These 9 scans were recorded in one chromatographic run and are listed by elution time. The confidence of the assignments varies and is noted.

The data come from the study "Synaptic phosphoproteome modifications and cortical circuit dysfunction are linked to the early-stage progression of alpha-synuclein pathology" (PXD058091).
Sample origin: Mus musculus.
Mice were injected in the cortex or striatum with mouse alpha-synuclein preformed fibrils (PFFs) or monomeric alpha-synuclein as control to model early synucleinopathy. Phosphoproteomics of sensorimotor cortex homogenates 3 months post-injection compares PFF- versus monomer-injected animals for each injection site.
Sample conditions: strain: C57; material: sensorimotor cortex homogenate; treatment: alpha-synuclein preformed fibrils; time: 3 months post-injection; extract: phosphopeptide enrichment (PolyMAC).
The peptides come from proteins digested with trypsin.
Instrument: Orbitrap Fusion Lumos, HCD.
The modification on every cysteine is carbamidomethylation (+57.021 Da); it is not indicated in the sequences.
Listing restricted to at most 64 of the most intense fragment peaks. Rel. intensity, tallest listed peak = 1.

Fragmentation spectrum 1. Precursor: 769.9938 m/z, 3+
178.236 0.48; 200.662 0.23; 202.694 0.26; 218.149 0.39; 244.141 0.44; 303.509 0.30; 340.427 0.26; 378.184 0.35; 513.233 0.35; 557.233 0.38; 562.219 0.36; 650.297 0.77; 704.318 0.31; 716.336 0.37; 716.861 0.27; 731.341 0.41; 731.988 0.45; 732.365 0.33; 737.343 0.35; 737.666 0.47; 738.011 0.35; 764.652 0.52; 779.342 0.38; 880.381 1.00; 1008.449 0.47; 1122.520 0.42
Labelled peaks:
218.149 → y2
378.184 → y3
650.297 → y6
779.342 → y7
880.381 → y8
1008.449 → y9
244.141 → b2
557.233 → b5-H3PO4
716.336 → b12-H3PO4++
737.343 → prec-H3PO4+++
Candidate peptides:
#1 RSS[Phospho]EDKQEM[Oxidation]LQTEGSQCAK (confidence 0.50)
#2 RS[Phospho]SEDKQEM[Oxidation]LQTEGSQCAK (confidence 0.35)
Positional isomers that this scan does not fully resolve.
Protein: V-type proton ATPase subunit H (Atp6v1h, Q8BVE3)
Precursor neutral mass: 2306.960 Da

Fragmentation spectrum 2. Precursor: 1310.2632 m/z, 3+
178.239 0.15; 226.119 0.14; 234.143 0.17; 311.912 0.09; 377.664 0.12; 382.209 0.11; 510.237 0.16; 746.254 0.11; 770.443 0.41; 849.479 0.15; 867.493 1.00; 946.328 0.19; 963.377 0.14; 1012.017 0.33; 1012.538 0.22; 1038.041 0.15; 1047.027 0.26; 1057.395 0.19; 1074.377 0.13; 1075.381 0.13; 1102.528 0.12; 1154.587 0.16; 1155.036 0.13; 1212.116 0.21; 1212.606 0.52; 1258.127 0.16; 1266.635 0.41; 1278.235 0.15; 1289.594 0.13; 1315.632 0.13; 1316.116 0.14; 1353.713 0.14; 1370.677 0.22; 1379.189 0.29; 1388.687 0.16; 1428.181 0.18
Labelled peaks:
234.143 → y2
770.443 → y7
867.493 → y8
1353.713 → y13
1012.017 → y19++
1315.632 → y24++
1428.181 → y26++
746.254 → b8
946.328 → b10
1074.377 → b11
849.479 → y8-H2O
1266.635 → y24-H3PO4++
1370.677 → y25-H2O++
1379.189 → y26-H3PO4++
226.119 → internal QP
1075.381 → b11 isotope
Candidate peptides:
#1 DGGGENTDEAQPQPQSQS[Phospho]PSSNKRPSNSTPPPTQLSK (confidence 0.60)
#2 DGGGENTDEAQPQPQS[Phospho]QSPSSNKRPSNSTPPPTQLSK (confidence 0.15)
Positional isomers that this scan does not fully resolve.
Precursor neutral mass: 3927.768 Da

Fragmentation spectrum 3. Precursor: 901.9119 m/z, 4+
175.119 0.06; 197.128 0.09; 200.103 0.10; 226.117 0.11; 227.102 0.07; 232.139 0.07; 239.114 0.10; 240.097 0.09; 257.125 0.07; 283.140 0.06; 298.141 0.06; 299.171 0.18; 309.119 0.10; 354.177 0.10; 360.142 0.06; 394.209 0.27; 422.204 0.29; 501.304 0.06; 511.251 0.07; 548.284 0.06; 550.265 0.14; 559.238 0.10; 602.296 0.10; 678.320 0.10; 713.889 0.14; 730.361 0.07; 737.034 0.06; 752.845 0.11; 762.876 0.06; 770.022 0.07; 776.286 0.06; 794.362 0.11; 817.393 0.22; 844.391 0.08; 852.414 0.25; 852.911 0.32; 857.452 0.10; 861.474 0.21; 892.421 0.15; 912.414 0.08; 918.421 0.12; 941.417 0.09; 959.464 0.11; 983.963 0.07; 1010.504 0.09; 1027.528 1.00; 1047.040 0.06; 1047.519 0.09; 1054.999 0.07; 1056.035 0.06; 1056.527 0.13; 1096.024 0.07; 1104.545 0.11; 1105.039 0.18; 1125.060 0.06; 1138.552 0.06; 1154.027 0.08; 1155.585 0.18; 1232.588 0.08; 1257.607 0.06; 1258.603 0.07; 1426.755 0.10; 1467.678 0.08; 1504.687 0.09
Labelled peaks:
918.421 → y8
1504.687 → y14
752.845 → y14++
941.417 → y17++
200.103 → b2
559.238 → b5
912.414 → b8
794.362 → y15-H3PO4++
892.421 → y17-H3PO4++
1154.027 → y22-H2O++
Candidate peptides:
#1 AQEETPQQPEAAAAVTTPVT[Phospho]PAGHSHPETNSNEK (confidence 0.60)
Precursor neutral mass: 3603.618 Da

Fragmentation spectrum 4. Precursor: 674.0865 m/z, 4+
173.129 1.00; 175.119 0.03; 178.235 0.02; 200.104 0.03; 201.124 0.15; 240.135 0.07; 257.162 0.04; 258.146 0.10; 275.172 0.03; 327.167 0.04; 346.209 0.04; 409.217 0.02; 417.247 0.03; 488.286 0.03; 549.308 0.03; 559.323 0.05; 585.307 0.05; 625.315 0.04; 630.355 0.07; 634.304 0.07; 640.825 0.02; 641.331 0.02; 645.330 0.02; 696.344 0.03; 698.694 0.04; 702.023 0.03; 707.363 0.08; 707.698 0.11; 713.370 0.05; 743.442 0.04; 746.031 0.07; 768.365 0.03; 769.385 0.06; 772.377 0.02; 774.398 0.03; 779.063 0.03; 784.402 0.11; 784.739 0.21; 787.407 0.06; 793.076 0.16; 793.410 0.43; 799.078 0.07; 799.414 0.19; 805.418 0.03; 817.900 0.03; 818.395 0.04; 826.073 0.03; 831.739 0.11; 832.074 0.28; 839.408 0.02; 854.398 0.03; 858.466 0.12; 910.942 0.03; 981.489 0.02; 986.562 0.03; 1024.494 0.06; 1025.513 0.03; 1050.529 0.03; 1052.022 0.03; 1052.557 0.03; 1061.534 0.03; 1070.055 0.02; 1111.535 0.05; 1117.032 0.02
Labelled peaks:
275.172 → y2
346.209 → y3
417.247 → y4
488.286 → y5
559.323 → y6
630.355 → y7
743.442 → y8
858.466 → y9
986.562 → y10
774.398 → y16++
831.739 → y24+++
201.124 → b2
258.146 → b3
854.398 → b16++
257.162 → y2-H2O
549.308 → y11-NH3++
1070.055 → y21-NH3++
240.135 → b3-H2O
327.167 → b4-H3PO4
173.129 → a2
200.104 → internal AQ
832.074 → y24+++ isotope
Candidate peptides:
#1 SIGS[Phospho]LPEREPSASTSQKDLAAAAAQK (confidence 0.45)
#2 SIGSLPEREPSAS[Phospho]TSQKDLAAAAAQK (confidence 0.15)
#3 SIGSLPEREPSASTS[Phospho]QKDLAAAAAQK (confidence 0.15)
#4 SIGSLPEREPS[Phospho]ASTSQKDLAAAAAQK (confidence 0.10)
Positional isomers that this scan does not fully resolve.
Protein: G protein-regulated inducer of neurite outgrowth 1 (Gprin1, Q3UNH4)
Precursor neutral mass: 2692.317 Da

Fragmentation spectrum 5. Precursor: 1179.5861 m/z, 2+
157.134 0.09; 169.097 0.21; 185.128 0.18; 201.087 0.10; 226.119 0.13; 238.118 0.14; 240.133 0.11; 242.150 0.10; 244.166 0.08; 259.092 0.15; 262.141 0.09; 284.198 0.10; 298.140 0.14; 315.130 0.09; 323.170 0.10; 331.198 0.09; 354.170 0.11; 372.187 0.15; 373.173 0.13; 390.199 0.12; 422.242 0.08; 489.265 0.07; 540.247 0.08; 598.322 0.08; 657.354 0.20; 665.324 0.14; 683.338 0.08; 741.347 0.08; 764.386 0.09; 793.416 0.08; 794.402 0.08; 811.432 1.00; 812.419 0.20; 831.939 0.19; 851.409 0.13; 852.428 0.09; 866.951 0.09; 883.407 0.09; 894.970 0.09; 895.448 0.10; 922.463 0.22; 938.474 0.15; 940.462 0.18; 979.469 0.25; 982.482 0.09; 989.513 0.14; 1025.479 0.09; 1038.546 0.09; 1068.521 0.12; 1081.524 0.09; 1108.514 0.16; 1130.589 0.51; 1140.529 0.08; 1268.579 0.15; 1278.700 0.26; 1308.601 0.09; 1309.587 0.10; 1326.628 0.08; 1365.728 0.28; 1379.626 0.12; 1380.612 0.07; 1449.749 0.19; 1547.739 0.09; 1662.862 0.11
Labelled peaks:
262.141 → y2
390.199 → y3
489.265 → y4
657.354 → y6
811.432 → y8
940.462 → y9
1278.700 → y12
1365.728 → y13
1662.862 → y16
831.939 → y16++
185.128 → b2
284.198 → b3
1547.739 → b15
851.409 → b17++
372.187 → y3-H2O
373.173 → y3-NH3
793.416 → y8-H2O
794.402 → y8-NH3
922.463 → y9-H2O
894.970 → y18-H3PO4++
938.474 → y19-H3PO4++
1038.546 → y21-H3PO4++
598.322 → b7-H3PO4
895.448 → b10-H3PO4
982.482 → b11-H3PO4
1449.749 → b15-H3PO4
157.134 → a2
1130.589 → prec-H3PO4++
169.097 → internal PA
201.087 → internal AE
226.119 → internal GPA
298.140 → internal PAE
323.170 → internal PGPA
422.242 → internal PGPAV
Candidate peptides:
#1 ALVTSGS[Phospho]PAESPLKEPGPAVQDK (confidence 0.90)
#2 ALVTS[Phospho]GSPAESPLKEPGPAVQDK (confidence 0.05)
Positional isomers that this scan does not fully resolve.
Precursor error: +2.6 ppm
Protein: Capping protein inhibiting regulator of actin like (Cracdl, E9Q3M9)
Precursor neutral mass: 2357.158 Da
Order not shown by the fragments: A1-L2, T4-S7, P8-E10, P12-K14, P16-G17, P18-A19, D22-K23

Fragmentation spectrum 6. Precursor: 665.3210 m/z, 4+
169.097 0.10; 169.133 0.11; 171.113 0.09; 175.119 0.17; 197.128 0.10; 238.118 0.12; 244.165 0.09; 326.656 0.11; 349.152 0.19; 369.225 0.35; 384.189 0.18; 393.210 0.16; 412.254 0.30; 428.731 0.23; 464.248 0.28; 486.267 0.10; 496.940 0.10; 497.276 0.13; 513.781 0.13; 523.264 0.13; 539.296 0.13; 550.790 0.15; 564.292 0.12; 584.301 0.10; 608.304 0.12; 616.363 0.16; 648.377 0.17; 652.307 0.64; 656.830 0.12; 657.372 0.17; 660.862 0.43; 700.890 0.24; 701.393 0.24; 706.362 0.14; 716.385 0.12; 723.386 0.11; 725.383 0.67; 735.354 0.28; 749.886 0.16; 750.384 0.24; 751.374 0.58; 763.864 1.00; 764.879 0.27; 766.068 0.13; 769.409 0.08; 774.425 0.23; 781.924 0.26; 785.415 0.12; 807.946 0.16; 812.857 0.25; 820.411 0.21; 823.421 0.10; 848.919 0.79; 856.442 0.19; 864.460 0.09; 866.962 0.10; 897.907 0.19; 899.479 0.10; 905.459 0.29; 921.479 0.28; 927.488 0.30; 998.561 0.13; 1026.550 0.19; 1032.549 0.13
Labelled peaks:
175.119 → y1
486.267 → y8++
550.790 → y9++
608.304 → y10++
812.857 → y14++
897.907 → y16++
523.264 → b5
652.307 → b6
326.656 → b6++
751.374 → b7
864.460 → b8
921.479 → b9
369.225 → y6-H2O++
735.354 → y13-H3PO4++
763.864 → y14-H3PO4++
820.411 → y15-H3PO4++
848.919 → y16-H3PO4++
905.459 → y17-H3PO4++
169.133 → internal VP-CO
171.113 → internal LG
197.128 → internal VP
Candidate peptides:
#1 HSLGQEVIGIGGS[Phospho]QDESEVPVRER (confidence 0.90)
Precursor error: +3.9 ppm
Protein: 182 kDa tankyrase-1-binding protein (Tnks1bp1, P58871)
Precursor neutral mass: 2657.255 Da
Order not shown by the fragments: H1-Q5, G11-Q14, S17-E23

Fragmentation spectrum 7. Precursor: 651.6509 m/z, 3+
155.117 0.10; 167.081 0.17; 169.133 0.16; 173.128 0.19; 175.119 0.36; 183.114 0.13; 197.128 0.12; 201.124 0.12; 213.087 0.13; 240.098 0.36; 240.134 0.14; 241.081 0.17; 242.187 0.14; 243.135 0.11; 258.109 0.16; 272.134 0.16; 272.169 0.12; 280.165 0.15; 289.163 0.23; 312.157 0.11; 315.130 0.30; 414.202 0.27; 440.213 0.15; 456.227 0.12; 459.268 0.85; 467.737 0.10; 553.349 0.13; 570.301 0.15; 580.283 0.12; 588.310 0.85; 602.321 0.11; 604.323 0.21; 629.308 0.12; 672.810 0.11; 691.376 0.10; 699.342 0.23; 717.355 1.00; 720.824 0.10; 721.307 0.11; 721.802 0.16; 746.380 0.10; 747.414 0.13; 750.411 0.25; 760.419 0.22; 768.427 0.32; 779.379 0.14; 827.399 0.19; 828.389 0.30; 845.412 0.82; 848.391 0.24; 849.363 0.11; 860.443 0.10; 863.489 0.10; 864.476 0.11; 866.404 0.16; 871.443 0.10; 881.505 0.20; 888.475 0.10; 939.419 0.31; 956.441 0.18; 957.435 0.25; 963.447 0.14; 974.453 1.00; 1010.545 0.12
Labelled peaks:
175.119 → y1
289.163 → y2
459.268 → y4
588.310 → y5
717.355 → y6
845.412 → y7
974.453 → y8
242.187 → b2
866.404 → b7
272.134 → y2-NH3
570.301 → y5-H2O
699.342 → y6-H2O
827.399 → y7-H2O
828.389 → y7-NH3
414.202 → y7-H2O++
956.441 → y8-H2O
957.435 → y8-NH3
871.443 → y15-H3PO4++
768.427 → b7-H3PO4
848.391 → b7-H2O
881.505 → b8-H3PO4
1010.545 → b9-H3PO4
173.128 → internal SI-CO
183.114 → internal SI-H2O
201.124 → internal SI
240.098 → internal EQ-H2O
243.135 → internal IE
258.109 → internal EQ
Candidate peptides:
#1 LKS[Phospho]IEQSIEQEEGLNR (confidence 0.98)
Precursor error: +2.9 ppm
Protein: Syntaxin-1A (Stx1a, O35526)
Precursor neutral mass: 1951.931 Da
Order not shown by the fragments: L1-K2, S3-S7, G13-L14

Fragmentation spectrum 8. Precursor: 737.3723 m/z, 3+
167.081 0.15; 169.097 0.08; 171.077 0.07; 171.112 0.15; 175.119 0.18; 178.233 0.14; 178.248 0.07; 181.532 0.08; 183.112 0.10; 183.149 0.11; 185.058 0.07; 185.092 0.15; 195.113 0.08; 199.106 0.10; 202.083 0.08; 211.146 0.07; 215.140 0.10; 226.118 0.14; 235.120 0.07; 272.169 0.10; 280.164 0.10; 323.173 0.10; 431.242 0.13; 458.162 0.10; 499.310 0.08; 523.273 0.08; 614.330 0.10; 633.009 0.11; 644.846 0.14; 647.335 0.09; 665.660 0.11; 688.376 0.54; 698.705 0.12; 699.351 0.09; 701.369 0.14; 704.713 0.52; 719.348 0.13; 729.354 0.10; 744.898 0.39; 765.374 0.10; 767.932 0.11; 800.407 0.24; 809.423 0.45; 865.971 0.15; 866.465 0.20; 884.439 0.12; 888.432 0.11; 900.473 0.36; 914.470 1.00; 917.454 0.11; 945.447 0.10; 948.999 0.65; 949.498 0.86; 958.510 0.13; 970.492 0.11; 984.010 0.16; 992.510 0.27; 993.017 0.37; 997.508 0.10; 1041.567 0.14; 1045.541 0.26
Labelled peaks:
175.119 → y1
1045.541 → y10
523.273 → y10++
644.846 → y12++
744.898 → y14++
809.423 → y15++
865.971 → y16++
665.660 → y18+++
900.473 → y17-H3PO4++
948.999 → y18-H3PO4++
992.510 → y19-H3PO4++
199.106 → b2-NH3
800.407 → b15-NH3++
704.713 → prec-H3PO4+++
949.498 → y18-H3PO4++ isotope
993.017 → y19-H3PO4++ isotope
Candidate peptides:
#1 KSPS[Phospho]LESLSRPPSLGFGNTR (confidence 0.85)
#2 KS[Phospho]PSLESLSRPPSLGFGNTR (confidence 0.05)
Positional isomers that this scan does not fully resolve.
Precursor error: +2.6 ppm
Protein: Cytospin-B (Specc1, Q5SXY1)
Precursor neutral mass: 2209.095 Da
Order not shown by the fragments: K1-S2, P3-S4, S7-L8, S9-R10, P11-T19

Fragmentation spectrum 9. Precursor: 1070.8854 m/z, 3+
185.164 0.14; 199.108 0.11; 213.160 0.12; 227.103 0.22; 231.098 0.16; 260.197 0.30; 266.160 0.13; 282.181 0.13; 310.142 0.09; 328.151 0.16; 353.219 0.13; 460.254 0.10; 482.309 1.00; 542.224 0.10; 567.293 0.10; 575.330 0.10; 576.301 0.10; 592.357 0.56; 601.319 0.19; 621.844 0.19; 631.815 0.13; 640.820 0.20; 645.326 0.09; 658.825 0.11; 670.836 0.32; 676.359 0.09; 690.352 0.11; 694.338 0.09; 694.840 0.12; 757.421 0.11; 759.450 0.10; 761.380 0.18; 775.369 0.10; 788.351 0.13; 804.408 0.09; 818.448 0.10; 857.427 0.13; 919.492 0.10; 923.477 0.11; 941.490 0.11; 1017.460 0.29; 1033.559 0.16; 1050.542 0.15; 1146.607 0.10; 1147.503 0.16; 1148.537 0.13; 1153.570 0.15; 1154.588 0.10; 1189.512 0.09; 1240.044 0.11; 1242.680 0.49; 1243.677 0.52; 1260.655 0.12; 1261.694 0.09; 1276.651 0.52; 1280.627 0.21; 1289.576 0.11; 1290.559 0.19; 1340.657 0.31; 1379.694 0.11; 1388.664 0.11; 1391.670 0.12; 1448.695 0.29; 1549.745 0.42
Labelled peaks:
482.309 → y4
857.427 → y7
1340.657 → y12
670.836 → y12++
213.160 → b2
941.490 → b10
1153.570 → b12
759.450 → y7-H3PO4
1242.680 → y12-H3PO4
621.844 → y12-H3PO4++
804.408 → y15-H2O++
282.181 → b3-H2O
353.219 → b4-H2O
923.477 → b10-H2O
185.164 → a2
645.326 → internal PDYAVV
1243.677 → y12-H3PO4 isotope
Candidate peptides:
#1 VISAPVSDATPDYAVVTALPPTSTPPT[Phospho]PPLR (confidence 0.55)
Precursor neutral mass: 3209.634 Da